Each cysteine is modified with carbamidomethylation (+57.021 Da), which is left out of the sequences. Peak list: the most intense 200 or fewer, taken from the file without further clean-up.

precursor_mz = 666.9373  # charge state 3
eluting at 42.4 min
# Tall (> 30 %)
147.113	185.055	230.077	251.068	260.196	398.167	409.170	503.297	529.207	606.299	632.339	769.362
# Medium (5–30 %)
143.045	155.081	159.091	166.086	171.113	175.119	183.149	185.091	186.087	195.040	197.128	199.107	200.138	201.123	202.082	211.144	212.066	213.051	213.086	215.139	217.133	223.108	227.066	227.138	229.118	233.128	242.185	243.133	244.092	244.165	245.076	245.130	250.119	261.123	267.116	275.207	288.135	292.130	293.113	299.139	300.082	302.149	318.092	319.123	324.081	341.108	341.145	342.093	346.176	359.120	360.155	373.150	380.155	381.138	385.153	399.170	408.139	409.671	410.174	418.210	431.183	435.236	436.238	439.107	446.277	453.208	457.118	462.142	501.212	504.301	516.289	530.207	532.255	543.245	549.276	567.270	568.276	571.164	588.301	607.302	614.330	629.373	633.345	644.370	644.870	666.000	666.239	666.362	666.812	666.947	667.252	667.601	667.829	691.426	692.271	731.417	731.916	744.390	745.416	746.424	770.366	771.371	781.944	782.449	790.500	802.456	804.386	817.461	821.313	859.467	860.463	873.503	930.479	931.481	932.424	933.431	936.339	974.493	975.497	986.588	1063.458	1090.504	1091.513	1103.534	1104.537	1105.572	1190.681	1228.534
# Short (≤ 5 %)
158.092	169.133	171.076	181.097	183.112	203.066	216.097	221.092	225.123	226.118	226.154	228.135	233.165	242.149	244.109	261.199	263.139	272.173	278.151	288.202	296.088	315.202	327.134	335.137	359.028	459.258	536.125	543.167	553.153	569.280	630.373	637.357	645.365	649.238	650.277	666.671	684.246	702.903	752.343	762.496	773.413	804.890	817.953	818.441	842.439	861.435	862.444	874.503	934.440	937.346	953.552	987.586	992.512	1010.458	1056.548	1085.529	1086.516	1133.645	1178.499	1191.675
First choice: (+26)-ADQGMYEDMYYGNPYR
Certainty: very likely, 90%
PTMs: an acetaldehyde adduct on the N-terminus
Mass error: -1.2 ppm
Cleavages seen: 13 of 15
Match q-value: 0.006
Measured neutral mass: 1997.790 Da
Residues whose order the peaks leave open: A1-D2, P14-Y15
Fragment assignments: y1-NH3 158.092, y1 175.119, a2 185.091, b2 213.086, int(YGN) 335.137, b3 341.145, b4-H2O 380.155, b4-NH3 381.138, b4 398.167, b4 isotope 399.170, int(YED) 408.139, y3-NH3 418.210, y3 435.236, y3 isotope 436.238, a5 501.212, b5 529.207, b5 isotope 530.207, y4-NH3 532.255, y4 549.276, y5 606.299, y5 isotope 607.302, b6 692.271, y6-NH3 752.343, y6 769.362, y6 isotope 770.366, y6 2nd isotope 771.371, b7 821.313, y7 932.424, y7 isotope 933.431, y7 2nd isotope 934.440, b8 936.339, b8 isotope 937.346, y8 1063.458, y9 1178.499

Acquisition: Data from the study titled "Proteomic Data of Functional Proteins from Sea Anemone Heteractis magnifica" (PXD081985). For digestion, trypsin was used. Fragmentation: HCD; instrument: Q Exactive.